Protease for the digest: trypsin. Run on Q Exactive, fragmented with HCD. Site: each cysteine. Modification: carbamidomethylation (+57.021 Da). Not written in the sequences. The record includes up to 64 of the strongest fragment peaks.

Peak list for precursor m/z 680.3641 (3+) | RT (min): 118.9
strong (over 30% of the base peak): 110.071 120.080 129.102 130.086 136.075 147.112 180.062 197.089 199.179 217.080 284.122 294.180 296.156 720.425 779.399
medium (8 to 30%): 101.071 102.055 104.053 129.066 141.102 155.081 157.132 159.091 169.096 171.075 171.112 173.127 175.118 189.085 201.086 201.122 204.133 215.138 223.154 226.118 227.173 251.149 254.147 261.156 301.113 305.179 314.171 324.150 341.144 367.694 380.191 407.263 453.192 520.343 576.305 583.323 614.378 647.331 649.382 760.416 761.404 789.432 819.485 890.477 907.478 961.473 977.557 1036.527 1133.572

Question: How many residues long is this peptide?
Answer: 19 residues.

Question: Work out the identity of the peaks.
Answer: 102.055 is immonium E | 110.071 is immonium H | 120.080 is immonium F | 129.102 is y1-H2O | 130.086 is y1-NH3 | 147.112 is y1 | 204.133 is y3^2+ | 215.138 is a2 | 284.122 is internal PAD | 294.180 is y2 | 296.156 is internal AEL-H2O | 314.171 is internal AEL | 341.144 is internal PADG | 380.191 is b3 | 407.263 is y3 | 520.343 is y4 | 576.305 is b5-H2O | 649.382 is y5 | 720.425 is y6 | 779.399 is b7 | 819.485 is y7 | 977.557 is y9

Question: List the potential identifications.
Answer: IEHTINAPADGTVAELLFK (near certain, 99%)

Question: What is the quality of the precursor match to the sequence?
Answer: The m/z should be 680.3651 in theory, so the error is -1.5 ppm.

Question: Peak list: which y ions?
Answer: y1, y2, y3, y4, y5, y6, y7 and y9.

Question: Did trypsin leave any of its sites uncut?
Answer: No missed sites.

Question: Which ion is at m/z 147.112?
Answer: The m/z 147.112 peak is y1, meaning the last residue (K), charge 1+.